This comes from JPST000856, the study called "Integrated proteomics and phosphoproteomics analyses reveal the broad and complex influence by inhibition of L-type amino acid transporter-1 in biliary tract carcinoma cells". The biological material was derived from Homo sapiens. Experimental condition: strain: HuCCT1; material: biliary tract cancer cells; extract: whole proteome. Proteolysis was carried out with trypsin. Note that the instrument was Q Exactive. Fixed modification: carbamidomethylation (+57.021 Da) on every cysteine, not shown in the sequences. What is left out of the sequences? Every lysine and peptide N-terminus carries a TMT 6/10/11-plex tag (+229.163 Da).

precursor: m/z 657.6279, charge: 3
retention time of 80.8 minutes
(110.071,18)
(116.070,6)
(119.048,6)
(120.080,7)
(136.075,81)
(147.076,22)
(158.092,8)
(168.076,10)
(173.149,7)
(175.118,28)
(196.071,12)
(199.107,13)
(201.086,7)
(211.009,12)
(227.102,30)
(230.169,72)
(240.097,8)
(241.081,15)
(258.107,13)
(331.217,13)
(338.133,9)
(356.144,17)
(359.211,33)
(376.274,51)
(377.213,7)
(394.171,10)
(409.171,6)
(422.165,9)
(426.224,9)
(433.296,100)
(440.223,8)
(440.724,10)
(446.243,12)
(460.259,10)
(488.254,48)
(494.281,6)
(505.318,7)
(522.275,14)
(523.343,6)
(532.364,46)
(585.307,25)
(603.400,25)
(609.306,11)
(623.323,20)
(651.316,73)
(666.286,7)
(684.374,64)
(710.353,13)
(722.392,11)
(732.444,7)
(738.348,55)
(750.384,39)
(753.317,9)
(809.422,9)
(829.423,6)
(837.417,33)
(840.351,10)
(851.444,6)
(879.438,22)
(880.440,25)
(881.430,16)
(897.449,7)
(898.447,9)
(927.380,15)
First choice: EYEVMYSSSCETTR (confident)
Formula: C79[13C]4H128N19[15N]O31S2 | Bonds covered: 11 of 13 | Protein match: La-related protein 4 (LARP4, Q71RC2) | Residues: 67-80 | Protein's organism: Homo sapiens | Precursor neutral mass: 1969.862 Da | Residues whose order the peaks leave open: C10-E11
Explained peaks: 136.075 (Imm-Y), 158.092 (y1-NH3), 175.118 (y1), 230.169 (intact tag), 331.217 (a1), 338.133 (internal YSS), 359.211 (b1), 377.213 (y3), 494.281 (a2), 522.275 (b2), 623.323 (a3), 651.316 (b3), 666.286 (y5), 722.392 (a4), 750.384 (b4), 753.317 (y6), 840.351 (y7), 881.430 (b5), 927.380 (y8)